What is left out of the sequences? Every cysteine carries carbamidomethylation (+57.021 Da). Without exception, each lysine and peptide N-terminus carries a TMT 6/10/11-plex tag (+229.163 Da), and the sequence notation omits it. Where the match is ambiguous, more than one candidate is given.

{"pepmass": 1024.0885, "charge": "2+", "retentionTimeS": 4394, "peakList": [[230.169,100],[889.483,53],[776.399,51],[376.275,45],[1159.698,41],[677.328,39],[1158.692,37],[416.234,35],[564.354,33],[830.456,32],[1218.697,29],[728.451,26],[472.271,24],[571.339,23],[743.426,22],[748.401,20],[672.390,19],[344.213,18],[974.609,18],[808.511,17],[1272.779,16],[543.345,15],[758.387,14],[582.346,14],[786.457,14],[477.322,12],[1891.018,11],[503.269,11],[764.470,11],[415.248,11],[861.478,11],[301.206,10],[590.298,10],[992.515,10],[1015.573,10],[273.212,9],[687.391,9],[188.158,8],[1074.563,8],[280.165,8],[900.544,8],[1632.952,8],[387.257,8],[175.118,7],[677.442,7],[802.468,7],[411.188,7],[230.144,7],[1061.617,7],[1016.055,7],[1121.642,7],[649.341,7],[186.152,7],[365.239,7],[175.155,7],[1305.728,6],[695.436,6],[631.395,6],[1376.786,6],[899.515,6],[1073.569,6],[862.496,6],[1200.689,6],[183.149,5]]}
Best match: ADSSSVLPSPLSISTK - very high
Modifications: only the fixed ones
Molecular formula: C84[13C]8H157N19[15N]2O30
Mass error: +0.5 ppm
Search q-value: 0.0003
Observed mass: 2046.162 Da
Fragment annotation:
230.169 intact tag
273.212 a1
301.206 b1
376.275 y1
416.234 b2
477.322 y2
503.269 b3
564.354 y3
571.339 y9-NH3^2+
590.298 b4
677.328 b5
677.442 y4
748.401 a6
758.387 b6-H2O
764.470 y5
776.399 b6
889.483 b7
974.609 y7
1015.573 precursor-NH3^2+
1073.569 b9
1158.692 y9
1159.698 y9 iso1

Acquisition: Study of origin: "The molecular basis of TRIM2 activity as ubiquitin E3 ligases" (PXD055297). The study's record names Homo sapiens and Mus musculus. The sample: method: TMT isobaric labelling, high pH reversed-phase fractionation, nanoLC-MS/MS DDA; fraction: fraction 3. The peptides result from digestion with trypsin. Peptide fragmentation: HCD.